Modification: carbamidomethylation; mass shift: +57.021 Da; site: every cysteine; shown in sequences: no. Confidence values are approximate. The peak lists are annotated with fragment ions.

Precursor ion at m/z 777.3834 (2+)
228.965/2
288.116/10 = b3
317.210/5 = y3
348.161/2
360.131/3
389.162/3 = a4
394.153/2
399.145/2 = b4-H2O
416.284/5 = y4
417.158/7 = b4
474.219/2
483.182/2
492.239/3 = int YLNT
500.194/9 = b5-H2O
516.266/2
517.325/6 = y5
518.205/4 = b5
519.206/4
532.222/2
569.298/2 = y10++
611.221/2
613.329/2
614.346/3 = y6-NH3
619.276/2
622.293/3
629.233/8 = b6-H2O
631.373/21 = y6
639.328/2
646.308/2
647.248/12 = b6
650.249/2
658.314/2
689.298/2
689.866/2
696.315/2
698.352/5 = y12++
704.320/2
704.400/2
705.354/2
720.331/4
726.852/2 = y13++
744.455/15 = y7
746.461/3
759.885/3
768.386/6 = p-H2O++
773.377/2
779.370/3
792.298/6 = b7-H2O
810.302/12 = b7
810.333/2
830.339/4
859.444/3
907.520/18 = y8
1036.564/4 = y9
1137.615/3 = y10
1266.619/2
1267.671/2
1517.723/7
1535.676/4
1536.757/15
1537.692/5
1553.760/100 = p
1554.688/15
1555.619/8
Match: TGEETEYLNTVIGK
Posterior probability: 0.99
Not ruled out: none
Mods: none
Calculated monoisotopic mass: 1552.7621 Da
Error: -6.3 ppm
Matched intensity: 67%
Bonds covered: 11 of 13
Residues the ladder does not order: I12-K14

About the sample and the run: Enzymatic digestion was performed using trypsin.